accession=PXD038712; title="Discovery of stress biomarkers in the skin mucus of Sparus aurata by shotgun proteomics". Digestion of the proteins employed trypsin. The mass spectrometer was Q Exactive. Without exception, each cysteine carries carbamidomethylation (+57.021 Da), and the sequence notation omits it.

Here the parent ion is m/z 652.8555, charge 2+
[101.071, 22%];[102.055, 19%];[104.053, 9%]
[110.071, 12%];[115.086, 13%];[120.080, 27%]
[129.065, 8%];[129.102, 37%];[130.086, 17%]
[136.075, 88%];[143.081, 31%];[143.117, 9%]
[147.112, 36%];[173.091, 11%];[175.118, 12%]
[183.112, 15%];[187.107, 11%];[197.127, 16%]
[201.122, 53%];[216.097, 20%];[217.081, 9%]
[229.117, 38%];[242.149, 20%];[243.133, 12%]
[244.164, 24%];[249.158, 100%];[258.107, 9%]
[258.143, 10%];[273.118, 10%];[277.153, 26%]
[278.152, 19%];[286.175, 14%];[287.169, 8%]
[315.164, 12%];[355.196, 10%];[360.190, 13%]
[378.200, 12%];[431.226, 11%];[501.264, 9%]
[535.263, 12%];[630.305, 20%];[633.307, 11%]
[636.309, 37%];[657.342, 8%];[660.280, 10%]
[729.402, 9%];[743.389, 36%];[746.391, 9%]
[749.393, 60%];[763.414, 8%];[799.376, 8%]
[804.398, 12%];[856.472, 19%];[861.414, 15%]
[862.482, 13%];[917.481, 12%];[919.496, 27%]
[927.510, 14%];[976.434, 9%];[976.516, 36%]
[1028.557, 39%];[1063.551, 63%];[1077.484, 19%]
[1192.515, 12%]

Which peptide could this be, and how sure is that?
AAVSGGIITAMGTR
P(correct): 99%

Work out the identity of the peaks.
* 175.12 = y_1
* 535.26 = y_5
* 636.31 = y_6
* 749.39 = y_7
* 862.48 = y_8
* 919.50 = y_9
* 976.52 = y_10
* 1063.55 = y_11
* 143.08 = b_2
* 242.15 = b_3
* 115.09 = a_2
* 258.14 = internal AVS
* 286.18 = internal ITA
* 315.16 = internal AVSG
* 104.05 = imm(M)
Probably co-isolated: YITAIIEEQPK/2 at m/z 652.86, with y_1 147.11, y_2 244.16, b_2 277.15, b_3 378.20, y_4 501.26, y_5 630.31, y_6 743.39, y_7 856.47, y_8 927.51, y_9 1028.56